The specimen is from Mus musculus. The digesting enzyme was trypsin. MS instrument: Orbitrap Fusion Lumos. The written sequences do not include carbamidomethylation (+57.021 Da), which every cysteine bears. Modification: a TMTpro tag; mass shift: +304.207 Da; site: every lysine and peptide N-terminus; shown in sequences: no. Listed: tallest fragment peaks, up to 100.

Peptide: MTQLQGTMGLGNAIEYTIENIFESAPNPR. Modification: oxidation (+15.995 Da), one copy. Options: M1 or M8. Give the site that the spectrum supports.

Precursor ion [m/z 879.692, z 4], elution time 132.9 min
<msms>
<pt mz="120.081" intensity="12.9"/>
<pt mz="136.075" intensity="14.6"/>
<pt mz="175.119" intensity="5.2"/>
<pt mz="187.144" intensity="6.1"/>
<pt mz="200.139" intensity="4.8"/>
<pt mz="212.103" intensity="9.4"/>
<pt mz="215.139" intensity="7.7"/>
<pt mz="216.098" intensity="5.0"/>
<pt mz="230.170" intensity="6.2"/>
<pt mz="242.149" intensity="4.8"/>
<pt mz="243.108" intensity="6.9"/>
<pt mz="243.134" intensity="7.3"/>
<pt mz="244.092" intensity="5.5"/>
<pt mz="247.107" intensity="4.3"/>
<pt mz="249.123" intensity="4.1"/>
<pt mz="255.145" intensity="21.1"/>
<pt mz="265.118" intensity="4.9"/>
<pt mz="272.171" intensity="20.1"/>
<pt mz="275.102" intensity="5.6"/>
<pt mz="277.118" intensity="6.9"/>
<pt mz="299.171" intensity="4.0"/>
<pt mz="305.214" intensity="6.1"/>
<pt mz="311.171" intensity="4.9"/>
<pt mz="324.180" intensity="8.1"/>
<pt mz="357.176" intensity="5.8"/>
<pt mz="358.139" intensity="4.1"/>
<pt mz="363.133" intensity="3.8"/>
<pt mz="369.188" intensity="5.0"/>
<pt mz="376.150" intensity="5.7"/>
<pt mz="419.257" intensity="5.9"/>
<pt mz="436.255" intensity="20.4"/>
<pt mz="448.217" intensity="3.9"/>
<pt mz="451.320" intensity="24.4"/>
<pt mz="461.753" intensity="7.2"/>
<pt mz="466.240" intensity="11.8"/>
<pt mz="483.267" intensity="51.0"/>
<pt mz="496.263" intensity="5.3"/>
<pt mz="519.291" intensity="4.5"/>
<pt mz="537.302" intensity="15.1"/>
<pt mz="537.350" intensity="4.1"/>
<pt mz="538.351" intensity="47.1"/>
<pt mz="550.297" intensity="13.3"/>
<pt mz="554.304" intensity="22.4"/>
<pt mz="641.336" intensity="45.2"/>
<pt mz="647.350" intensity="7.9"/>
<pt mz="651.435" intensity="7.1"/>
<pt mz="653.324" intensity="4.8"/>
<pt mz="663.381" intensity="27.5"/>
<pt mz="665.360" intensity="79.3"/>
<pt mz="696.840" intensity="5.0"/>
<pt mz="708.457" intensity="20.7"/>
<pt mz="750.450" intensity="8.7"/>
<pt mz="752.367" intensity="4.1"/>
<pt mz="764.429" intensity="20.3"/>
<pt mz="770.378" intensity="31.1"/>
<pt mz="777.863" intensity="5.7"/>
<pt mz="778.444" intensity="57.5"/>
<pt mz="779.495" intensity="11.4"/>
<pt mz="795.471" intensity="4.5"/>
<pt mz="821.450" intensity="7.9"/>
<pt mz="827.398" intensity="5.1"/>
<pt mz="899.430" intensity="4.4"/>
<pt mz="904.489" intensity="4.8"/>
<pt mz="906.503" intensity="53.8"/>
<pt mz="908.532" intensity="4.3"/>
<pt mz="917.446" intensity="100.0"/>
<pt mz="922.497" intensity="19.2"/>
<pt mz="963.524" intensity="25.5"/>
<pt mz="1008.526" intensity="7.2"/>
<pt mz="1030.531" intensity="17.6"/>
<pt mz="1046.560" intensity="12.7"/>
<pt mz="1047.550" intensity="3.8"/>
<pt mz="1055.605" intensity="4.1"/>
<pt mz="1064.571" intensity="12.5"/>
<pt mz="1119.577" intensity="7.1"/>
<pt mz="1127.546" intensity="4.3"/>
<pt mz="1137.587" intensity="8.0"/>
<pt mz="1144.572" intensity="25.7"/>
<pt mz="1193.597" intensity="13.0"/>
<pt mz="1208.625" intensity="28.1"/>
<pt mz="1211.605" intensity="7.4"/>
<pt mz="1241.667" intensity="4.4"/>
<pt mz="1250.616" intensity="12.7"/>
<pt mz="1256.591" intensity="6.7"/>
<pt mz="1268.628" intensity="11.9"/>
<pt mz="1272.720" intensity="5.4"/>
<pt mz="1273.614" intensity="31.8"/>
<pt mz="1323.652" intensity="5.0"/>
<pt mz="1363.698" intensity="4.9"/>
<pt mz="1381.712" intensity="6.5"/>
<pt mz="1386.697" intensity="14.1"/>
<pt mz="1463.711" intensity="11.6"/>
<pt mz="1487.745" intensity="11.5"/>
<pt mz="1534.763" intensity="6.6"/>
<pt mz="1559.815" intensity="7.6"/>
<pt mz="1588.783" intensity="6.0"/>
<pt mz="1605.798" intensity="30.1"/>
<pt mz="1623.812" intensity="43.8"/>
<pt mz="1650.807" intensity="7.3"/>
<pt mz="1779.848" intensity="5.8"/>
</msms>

With the modification at M8, the peptide reads MTQLQGTM[Oxidation]GLGNAIEYTIENIFESAPNPR. b3 at 665.360, b4 at 778.444 and b5 at 906.503 will fit M8 but will not fit M1.

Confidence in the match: 0.99
Fragment annotation:
- 120.08: F immonium
- 136.08: Y immonium
- 175.12: y1
- 187.14: int(TI-28)
- 212.10: int(PN)
- 215.14: int(TI)
- 216.10: int(EN-28)
- 242.15: int(QL)
- 243.11: int(GNA)
- 243.13: int(IE)
- 244.09: int(EN)
- 247.11: int(YT-18)
- 249.12: int(FE-28)
- 255.15: y2-17
- 265.12: int(YT)
- 272.17: y2
- 277.12: int(FE)
- 299.17: int(LQG)
- 305.21: cleaved tag
- 357.18: int(IEN)
- 363.13: int(GTM[Oxidation]G)
- 369.19: y3-17
- 436.26: b1
- 466.24: y4-17
- 483.27: y4
- 519.29: b2-18
- 537.30: b2
- 554.30: y5
- 641.34: y6
- 647.35: b3-18
- 665.36: b3
- 750.45: a4
- 752.37: y7-18
- 770.38: y7
- 778.44: b4
- 899.43: y8-18
- 906.50: b5
- 917.45: y8
- 963.52: b6
- 1030.53: y9
- 1046.56: b7-18
- 1047.55: b7-17
- 1064.57: b7
- 1127.55: y10-17
- 1144.57: y10
- 1193.60: b8-18
- 1211.61: b8
- 1250.62: b9-18
- 1256.59: y11-17
- 1268.63: b9
- 1273.61: y11
- 1363.70: b10-18
- 1381.71: b10
- 1386.70: y12
- 1487.75: y13
- 1534.76: b12-18
- 1559.82: b13-64
- 1605.80: b13-18
- 1623.81: b13
- 1650.81: y14
- 1779.85: y15